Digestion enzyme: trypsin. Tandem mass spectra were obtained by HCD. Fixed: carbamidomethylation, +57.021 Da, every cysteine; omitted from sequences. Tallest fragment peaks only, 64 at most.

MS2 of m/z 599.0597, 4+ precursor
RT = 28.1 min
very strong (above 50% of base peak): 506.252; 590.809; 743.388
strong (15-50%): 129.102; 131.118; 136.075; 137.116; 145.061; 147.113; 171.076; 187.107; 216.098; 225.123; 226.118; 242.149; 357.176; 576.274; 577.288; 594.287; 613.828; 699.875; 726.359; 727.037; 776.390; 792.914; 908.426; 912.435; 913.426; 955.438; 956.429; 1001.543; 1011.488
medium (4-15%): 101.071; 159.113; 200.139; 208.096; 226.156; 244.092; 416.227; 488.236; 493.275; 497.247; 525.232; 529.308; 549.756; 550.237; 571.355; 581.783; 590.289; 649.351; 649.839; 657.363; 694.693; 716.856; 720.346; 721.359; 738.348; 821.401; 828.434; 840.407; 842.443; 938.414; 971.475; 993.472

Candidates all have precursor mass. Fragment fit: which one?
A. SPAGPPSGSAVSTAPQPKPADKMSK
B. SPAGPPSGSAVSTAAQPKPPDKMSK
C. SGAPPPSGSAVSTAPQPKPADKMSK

SGAPPPSGSAVSTAPQPKPADKMSK, labeled C.

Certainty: secure, 99%
Annotation: 101.071 imm Q; 129.102 y1-18; 145.061 b2; 147.113 y1; 216.098 b3; 226.118 internal GAP; 357.176 internal STAP; 493.275 y4; 576.274 b7-18; 590.289 y5-18; 594.287 b7; 613.828 y11^2; 649.351 y12^2; 699.875 y13^2; 738.348 b9; 743.388 y14^2; 776.390 y7; 792.914 y15^2; 828.434 y16^2; 1001.543 y9